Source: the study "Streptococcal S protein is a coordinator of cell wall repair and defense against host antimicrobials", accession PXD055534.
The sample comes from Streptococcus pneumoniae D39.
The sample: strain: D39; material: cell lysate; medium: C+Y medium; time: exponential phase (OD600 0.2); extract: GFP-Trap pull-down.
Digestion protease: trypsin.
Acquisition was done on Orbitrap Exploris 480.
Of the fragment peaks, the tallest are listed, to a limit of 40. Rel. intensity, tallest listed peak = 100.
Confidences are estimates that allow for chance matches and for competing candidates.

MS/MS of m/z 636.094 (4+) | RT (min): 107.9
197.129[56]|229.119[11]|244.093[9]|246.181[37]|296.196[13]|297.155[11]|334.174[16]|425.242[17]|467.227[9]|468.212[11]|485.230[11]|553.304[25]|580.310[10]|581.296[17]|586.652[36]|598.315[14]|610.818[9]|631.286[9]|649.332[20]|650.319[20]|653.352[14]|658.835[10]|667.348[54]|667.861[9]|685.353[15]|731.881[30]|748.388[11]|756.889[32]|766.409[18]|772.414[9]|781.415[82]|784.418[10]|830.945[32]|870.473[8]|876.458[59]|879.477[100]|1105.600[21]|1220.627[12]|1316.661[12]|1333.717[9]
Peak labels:
* 246.181 = y2
* 876.458 = y7
* 1105.600 = y9
* 553.304 = y9++
* 1220.627 = y10
* 610.818 = y10++
* 1333.717 = y11
* 731.881 = y12++
* 781.415 = y13++
* 830.945 = y14++
* 879.477 = y15++
* 586.652 = y15+++
* 485.230 = b4
* 598.315 = b5
* 685.353 = b6
* 784.418 = b7
* 772.414 = y13-H2O++
* 870.473 = y15-H2O++
* 467.227 = b4-H2O
* 468.212 = b4-NH3
* 580.310 = b5-H2O
* 581.296 = b5-NH3
* 766.409 = b7-H2O
* 197.129 = internal VP
* 229.119 = internal VE
* 244.093 = internal EN
* 296.196 = internal VPV
* 425.242 = internal PVVE
* 631.286 = internal PFRDD
* 653.352 = internal PVVELD
Possible sequences:
- QLENLSVPVVELDTKPFRDDVK [0.99]
Modified residues: none
Formula: C113H185N29O37
Matched intensity: 78%
Precursor neutral mass: 2540.347 Da
Stretches of unproven order: Q1-N4, T14-K15, P16-D20, V21-K22